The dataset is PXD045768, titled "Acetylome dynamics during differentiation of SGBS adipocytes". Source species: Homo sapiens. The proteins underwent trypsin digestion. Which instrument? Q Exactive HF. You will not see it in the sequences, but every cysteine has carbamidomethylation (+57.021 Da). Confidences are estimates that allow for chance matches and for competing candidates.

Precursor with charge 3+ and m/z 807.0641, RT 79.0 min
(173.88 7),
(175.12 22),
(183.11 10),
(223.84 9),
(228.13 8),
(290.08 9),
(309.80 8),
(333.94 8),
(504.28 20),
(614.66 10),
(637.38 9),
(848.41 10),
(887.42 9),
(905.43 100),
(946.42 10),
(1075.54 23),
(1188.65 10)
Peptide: QVQSLTCEVDALK(+42.01)GTNESLER (prob. 0.90)
Modifications: acetylation on K13 | Formula: C99H167N29O39S | Calculated mass: 2418.1697 Da | Cleavages seen: 6 of 20 | Observed mass: 2418.170 Da
Peak identities:
y1 +R	175.12
y7	848.41
y8 +G	905.43
y9 +K(+42.01)	1075.54
b2 +QV	228.13
b8	946.42
y8-H2O	887.42
CE internal	290.08